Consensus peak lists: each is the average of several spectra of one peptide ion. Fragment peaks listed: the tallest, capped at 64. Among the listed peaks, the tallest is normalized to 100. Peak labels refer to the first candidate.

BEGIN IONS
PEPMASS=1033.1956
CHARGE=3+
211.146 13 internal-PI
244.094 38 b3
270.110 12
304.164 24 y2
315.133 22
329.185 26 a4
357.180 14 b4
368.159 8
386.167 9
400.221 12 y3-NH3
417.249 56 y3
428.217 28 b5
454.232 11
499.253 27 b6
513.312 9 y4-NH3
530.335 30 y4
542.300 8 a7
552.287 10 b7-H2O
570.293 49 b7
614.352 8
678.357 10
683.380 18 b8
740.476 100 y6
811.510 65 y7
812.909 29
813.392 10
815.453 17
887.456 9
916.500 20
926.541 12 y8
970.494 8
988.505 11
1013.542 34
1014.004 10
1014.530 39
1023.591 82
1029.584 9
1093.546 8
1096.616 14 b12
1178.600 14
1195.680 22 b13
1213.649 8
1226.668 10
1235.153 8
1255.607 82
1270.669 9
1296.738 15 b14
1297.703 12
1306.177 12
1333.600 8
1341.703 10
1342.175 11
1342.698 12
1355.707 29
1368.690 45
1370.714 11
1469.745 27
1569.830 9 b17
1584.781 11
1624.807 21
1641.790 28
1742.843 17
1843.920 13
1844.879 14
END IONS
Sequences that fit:
#1 AGDIAAAIGLKDVTTGDTLC[Carbamidomethyl]DP[Oxidation]DAPIILER, probability 99%
Modified residues: carbamidomethylation on C20 and oxidation on P22
Chemical formula: C132H221N35O48S
Calculated mass: 3096.5649 Da
Bond coverage: 16 of 29
Organism: Escherichia coli

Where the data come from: Organism: Escherichia coli. Which fragmentation method? HCD.